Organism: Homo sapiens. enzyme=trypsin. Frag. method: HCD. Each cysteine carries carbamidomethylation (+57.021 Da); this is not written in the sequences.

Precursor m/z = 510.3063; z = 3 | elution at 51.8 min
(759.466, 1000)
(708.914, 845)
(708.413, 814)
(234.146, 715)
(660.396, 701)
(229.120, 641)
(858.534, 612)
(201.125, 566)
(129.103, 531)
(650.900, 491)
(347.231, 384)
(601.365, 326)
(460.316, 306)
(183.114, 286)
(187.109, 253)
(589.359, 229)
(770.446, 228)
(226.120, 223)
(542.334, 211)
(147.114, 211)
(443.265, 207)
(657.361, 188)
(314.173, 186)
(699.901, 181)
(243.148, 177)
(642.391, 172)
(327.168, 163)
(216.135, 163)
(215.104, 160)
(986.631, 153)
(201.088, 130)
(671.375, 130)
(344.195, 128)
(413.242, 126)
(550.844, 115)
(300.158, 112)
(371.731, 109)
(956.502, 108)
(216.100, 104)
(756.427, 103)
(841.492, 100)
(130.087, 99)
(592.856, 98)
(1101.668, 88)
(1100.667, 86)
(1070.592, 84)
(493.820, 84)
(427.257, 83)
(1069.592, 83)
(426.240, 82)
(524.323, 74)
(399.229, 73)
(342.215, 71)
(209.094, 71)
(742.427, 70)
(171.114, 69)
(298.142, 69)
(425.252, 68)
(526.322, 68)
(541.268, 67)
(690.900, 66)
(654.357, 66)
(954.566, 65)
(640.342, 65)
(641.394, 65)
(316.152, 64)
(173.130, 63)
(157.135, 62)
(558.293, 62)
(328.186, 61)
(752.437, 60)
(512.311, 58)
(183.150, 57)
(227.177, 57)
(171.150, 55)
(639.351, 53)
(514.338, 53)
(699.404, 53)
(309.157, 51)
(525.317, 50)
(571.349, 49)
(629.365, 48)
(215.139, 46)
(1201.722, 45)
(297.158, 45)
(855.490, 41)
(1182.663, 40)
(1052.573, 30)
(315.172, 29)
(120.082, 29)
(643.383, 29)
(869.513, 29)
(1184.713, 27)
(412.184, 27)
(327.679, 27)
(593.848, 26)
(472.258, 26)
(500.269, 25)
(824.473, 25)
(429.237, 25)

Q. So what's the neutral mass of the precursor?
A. Subtract 1.00728 from the m/z and multiply the result by 3: 1527.897 Da.

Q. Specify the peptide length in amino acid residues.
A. Length: 14 residues.

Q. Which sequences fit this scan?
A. {"IDVTNKVVAEILSK": "near certain"}

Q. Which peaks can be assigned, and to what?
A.
mz,ion
129.103,y_1-H2O+
130.087,y_1-NH3+
147.114,y_1+
171.114,internal-VA
187.109,internal-DV-CO
201.088,internal-AE
201.125,a_2+
215.104,internal-DV
216.100,internal-TN
216.135,y_2-H2O+
227.177,internal-IL
229.120,b_2+
234.146,y_2+
243.148,internal-NK
298.142,internal-DVT-H2O
300.158,internal-VAE
314.173,internal-AEI
316.152,internal-DVT
327.679,b_6-NH3++
328.186,b_3+
342.215,internal-NKV
344.195,internal-TNK
347.231,y_3+
399.229,internal-VVAE
413.242,internal-VAEI
427.257,internal-AEIL
429.237,b_4+
443.265,internal-VTNK
460.316,y_4+
493.820,y_9++
550.844,y_10++
571.349,y_5-H2O+
589.359,y_5+
592.856,y_11-NH3++
601.365,y_11++
642.391,y_6-H2O+
643.383,a_6+
650.900,y_12++
660.396,y_6+
671.375,b_6+
699.404,y_13-H2O++
699.901,y_13-NH3++
708.413,y_13++
708.914,y_13++ isotope
752.437,b_7-H2O+
759.466,y_7+
770.446,b_7+
858.534,y_8+
869.513,b_8+
986.631,y_9+
1052.573,b_10-NH3+
1069.592,b_10+
1070.592,b_10+ isotope
1100.667,y_10+
1101.668,y_10+ isotope
1201.722,y_11+

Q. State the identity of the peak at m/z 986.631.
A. The annotation at m/z 986.631 is y_9+, which stands for the last 9 residues (KVVAEILSK), charge 1+.

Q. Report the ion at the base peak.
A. m/z 759.466 is y_7+: the last 7 residues (VAEILSK), charge 1+.